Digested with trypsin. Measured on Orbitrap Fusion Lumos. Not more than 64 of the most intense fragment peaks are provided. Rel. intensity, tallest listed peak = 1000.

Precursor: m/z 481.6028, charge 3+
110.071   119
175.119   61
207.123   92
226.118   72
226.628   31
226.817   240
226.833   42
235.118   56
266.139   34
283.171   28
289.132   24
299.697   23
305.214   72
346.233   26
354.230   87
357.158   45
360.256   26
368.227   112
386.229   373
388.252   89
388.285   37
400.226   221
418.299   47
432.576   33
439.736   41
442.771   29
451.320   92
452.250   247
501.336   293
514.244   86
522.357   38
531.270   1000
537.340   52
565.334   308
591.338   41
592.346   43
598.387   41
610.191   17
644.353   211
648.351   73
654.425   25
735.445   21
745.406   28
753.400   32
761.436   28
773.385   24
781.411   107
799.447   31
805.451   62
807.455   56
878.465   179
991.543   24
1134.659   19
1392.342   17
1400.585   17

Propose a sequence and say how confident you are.
(tmtpro)-M(ox)LPHIPQMR (confidence 99%)

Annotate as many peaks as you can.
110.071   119 imm(H)
175.119   61 y1
207.123   92 internal-PH-CO
226.118   72 internal-PQ
226.628   31 ?
226.817   240 ?
226.833   42 ?
235.118   56 internal-PH
266.139   34 y4++
283.171   28 ?
289.132   24 y2-NH3
299.697   23 ?
305.214   72 tag ion
346.233   26 ?
354.230   87 ?
357.158   45 internal-PQM
360.256   26 ?
368.227   112 ?
386.229   373 ?
388.252   89 ?
388.285   37 ?
400.226   221 b4++
418.299   47 ?
432.576   33 ?
439.736   41 y7++
442.771   29 ?
451.320   92 ?
452.250   247 b1
501.336   293 b2-CH4SO
514.244   86 y4-NH3
522.357   38 ?
531.270   1000 y4
537.340   52 a2
565.334   308 b2
591.338   41 ?
592.346   43 ?
598.387   41 b3-CH4SO
610.191   17 ?
644.353   211 y5
648.351   73 ?
654.425   25 ?
735.445   21 b4-CH4SO
745.406   28 ?
753.400   32 ?
761.436   28 ?
773.385   24 ?
781.411   107 y6
799.447   31 b4
805.451   62 ?
807.455   56 ?
878.465   179 y7
991.543   24 y8
1134.659   19 ?
1392.342   17 ?
1400.585   17 ?

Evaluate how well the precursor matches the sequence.
A theoretical m/z of 481.6026 puts the error at +0.5 ppm.